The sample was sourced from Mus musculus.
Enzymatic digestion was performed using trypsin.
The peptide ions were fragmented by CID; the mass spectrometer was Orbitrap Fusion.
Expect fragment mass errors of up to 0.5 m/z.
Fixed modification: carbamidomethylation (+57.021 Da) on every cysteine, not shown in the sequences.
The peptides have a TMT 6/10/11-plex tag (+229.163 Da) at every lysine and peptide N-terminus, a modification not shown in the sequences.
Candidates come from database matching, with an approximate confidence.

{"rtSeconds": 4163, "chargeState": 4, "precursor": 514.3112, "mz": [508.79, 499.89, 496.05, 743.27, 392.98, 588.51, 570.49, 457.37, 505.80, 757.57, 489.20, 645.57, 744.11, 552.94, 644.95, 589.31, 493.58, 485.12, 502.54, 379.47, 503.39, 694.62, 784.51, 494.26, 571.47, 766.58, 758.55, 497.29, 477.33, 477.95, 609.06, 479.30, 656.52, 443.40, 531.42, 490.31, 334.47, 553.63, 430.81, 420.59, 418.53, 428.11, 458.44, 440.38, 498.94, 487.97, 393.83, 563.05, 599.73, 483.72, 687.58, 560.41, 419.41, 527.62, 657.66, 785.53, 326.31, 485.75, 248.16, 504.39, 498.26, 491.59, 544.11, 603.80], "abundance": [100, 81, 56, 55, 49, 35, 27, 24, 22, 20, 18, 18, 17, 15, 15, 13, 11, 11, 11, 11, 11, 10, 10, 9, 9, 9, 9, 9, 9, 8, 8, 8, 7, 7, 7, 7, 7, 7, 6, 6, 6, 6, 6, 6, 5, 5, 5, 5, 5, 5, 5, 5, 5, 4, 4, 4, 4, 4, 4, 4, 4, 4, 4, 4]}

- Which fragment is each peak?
  489.20 is y_9++, 552.94 is y_10++ +Q, 588.51 is y_11++ +A, 392.98 is y_11+++, 644.95 is y_12++ +L, 694.62 is y_13++ +V, 743.27 is y_14++ +P, 496.05 is y_14+++, 457.37 is b_2 +NL, 570.49 is b_3 +L, 766.58 is b_5 +PV, 458.44 is b_2 iso1, 571.47 is b_3 iso1

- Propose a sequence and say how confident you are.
  NLLPVLAQHVAGPSRPR (99%)

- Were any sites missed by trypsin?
  Missed sites: 0.

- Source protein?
  Myb-binding protein 1A (Mybbp1a, Q7TPV4), residues 1006 to 1022.

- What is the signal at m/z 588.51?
  What appears at m/z 588.51 is y_11++, namely the last 11 residues (AQHVAGPSRPR), charge 2+.